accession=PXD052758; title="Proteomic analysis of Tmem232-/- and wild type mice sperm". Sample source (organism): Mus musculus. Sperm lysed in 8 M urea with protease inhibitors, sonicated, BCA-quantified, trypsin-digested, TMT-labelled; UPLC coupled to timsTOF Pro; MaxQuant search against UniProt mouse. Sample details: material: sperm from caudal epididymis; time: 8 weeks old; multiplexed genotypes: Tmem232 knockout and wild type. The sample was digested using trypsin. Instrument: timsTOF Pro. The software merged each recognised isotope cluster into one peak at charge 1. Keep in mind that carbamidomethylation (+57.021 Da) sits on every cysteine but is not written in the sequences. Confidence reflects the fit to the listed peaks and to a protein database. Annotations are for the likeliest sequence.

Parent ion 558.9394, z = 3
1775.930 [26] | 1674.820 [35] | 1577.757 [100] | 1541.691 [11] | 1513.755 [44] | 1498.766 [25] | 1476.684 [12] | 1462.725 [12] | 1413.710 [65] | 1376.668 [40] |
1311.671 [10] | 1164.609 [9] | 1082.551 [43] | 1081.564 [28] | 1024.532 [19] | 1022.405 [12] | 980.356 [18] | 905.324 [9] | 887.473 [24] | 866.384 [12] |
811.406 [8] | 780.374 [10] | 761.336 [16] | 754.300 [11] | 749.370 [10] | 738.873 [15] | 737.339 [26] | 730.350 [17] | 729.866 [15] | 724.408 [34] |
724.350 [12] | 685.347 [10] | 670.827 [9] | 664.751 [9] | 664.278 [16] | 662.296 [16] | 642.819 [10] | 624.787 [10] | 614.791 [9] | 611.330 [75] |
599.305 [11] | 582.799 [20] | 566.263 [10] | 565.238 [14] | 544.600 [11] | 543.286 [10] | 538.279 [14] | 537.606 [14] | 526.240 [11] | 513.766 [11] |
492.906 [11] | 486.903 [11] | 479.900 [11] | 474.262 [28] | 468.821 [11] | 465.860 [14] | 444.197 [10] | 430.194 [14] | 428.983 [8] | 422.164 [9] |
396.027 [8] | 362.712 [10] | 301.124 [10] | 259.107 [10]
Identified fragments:
474.26 → y4
611.33 → y5
724.41 → y6
362.71 → y6++
887.47 → y7
1024.53 → y8
1081.56 → y9
614.79 → y10++
1476.68 → y12
492.91 → y12+++
1577.76 → y13
582.80 → y10-CH4SO++
730.35 → y12-NH3++
1513.76 → y13-CH4SO
780.37 → y13-H2O++
537.61 → parent-CH4SO+++
Likeliest peptide: PTTFM(ox)GHYLHEVAR (95%)
Precursor error: -1.2 ppm; Intensity explained: 38%; Bond coverage: 9 of 13; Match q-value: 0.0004; From protein: Albumin (Alb, P07724); Residues: 155-168; Measured neutral mass: 1673.796 Da; Cleavage: one end was not made by the enzyme; Residues whose order the peaks leave open: T3-F4, E11-R14